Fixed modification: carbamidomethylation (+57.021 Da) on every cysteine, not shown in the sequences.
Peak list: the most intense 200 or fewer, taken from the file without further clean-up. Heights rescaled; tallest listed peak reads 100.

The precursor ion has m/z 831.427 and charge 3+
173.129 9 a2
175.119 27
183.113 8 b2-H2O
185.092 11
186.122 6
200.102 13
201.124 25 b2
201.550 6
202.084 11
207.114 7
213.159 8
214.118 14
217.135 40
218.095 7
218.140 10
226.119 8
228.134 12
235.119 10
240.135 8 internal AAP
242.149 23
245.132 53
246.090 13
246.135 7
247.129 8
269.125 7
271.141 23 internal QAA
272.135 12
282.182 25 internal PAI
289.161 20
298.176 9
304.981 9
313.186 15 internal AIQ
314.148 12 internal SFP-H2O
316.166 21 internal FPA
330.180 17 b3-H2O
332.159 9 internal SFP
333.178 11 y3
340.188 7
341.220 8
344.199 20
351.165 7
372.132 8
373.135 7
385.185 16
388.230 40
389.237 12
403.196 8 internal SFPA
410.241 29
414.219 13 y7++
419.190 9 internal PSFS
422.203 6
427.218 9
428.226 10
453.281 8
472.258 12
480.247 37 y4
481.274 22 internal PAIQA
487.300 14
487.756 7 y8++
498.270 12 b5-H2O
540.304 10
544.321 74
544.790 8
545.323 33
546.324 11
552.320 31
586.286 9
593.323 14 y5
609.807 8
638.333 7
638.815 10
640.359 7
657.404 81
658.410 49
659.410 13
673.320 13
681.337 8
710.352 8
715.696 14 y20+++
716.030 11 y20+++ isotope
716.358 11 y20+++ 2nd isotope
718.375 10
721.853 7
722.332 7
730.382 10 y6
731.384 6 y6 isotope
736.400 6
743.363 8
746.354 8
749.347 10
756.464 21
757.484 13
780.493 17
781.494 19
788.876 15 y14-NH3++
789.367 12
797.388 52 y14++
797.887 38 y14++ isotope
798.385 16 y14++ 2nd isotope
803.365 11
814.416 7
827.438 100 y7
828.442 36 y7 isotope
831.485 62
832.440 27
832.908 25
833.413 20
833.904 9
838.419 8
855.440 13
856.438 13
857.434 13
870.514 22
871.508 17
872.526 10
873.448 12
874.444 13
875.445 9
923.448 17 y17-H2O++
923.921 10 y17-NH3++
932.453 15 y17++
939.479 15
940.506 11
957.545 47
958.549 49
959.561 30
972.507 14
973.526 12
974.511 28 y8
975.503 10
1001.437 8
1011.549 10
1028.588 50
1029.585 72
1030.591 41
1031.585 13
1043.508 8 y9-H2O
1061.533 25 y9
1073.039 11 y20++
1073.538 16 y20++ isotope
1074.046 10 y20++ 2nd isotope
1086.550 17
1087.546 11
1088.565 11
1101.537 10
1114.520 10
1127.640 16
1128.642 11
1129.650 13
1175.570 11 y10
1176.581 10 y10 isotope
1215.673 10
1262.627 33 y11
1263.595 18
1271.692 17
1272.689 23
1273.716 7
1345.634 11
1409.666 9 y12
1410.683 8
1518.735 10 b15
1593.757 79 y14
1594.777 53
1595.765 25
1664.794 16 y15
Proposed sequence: ISFPAIQAAPSFSNSFPHIFGEK [0.99]
Intensity explained: 31% | Backbone bonds with an ion: 15 of 22 | Order not shown by the fragments: I1-S2, P4-I6, Q7-A8, P10-S11, G21-K23

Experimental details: Proteins were cut into peptides with trypsin. For these measurements the instrument was Q Exactive HF-X and fragmentation was done by HCD.